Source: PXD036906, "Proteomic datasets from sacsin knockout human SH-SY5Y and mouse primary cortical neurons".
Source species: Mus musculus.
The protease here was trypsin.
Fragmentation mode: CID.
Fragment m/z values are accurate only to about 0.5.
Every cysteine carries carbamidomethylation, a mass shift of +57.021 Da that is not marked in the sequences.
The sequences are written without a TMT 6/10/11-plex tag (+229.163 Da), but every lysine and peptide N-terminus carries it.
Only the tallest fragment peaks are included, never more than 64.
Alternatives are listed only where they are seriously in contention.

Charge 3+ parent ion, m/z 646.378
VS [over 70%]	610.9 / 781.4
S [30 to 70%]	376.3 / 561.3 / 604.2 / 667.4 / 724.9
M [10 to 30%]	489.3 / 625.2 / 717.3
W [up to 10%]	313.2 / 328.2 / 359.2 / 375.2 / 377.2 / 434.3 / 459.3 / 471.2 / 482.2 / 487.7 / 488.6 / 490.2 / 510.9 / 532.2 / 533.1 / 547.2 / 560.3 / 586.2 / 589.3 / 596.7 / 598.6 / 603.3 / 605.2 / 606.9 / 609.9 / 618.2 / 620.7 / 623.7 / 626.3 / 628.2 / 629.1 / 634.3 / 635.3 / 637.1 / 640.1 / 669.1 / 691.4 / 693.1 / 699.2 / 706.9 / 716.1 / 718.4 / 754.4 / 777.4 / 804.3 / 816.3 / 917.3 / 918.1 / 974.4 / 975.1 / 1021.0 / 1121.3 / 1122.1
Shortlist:
1) TECALLGFVLDLK: near certain
Chemical formula: C83[13C]8H151N17[15N]2O24S; Calculated monoisotopic mass: 1936.1109 Da; Bonds covered: 8 of 12; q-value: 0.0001; From protein: Calcium-transporting ATPase (Atp2b3, Q0VF55); Location: 543-555; Taxon: Mus musculus; Neutral mass: 1936.112 Da; Order not fixed by the main ion series: T1-L5
Peak identities: 376.3 -> y1; 489.3 -> y2; 604.2 -> y3; 717.3 -> y4; 816.3 -> y5; 510.9 -> y7++; 804.3 -> b5; 917.3 -> b6; 459.3 -> b6++; 974.4 -> b7; 487.7 -> b7++; 1121.3 -> b8; 561.3 -> b8++; 610.9 -> b9++; 667.4 -> b10++; 724.9 -> b11++; 781.4 -> b12++; 471.2 -> y2-H2O; 586.2 -> y3-H2O; 699.2 -> y4-H2O; 377.2 -> y1 M+1; 490.2 -> y2 M+1; 605.2 -> y3 M+1; 718.4 -> y4 M+1; 918.1 -> b6 M+1